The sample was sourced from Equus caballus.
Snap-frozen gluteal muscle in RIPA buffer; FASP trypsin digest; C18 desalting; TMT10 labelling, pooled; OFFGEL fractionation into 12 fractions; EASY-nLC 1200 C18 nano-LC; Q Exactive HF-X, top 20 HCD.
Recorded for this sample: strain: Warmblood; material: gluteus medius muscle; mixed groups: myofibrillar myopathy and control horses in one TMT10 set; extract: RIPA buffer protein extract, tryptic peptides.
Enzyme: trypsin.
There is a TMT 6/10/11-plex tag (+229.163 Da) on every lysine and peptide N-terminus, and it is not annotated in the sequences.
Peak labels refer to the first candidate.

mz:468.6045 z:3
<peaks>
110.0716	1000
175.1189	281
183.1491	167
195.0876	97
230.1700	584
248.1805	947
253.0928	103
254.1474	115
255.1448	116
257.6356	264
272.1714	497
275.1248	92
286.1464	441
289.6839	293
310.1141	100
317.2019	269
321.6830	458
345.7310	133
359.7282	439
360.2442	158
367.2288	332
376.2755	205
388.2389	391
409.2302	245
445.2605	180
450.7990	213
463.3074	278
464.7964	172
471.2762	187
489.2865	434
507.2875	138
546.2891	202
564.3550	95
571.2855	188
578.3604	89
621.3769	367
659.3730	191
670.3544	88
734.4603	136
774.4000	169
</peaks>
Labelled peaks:
- 376.28: y1
- 463.31: y2
- 564.36: y3
- 621.38: y4
- 734.46: y5
- 367.23: b1
- 257.64: b2++
- 571.29: b3
- 286.15: b3++
- 670.35: b4
- 507.29: b3-CH4SO
- 110.07: immonium H
- 230.17: whole tag
Likeliest peptide: HM(ox)GVLGTSK
How sure: 99%
Mods: oxidation on M2; Chemical formula: C55[13C]8H108N14[15N]2O17S; Backbone bonds with an ion: 8 of 8; Source protein: Phosphorylase b kinase regulatory subunit (PHKA1, A0A3Q2IC82); Location: 501-509; Organism: Equus caballus; Order not shown by the fragments: none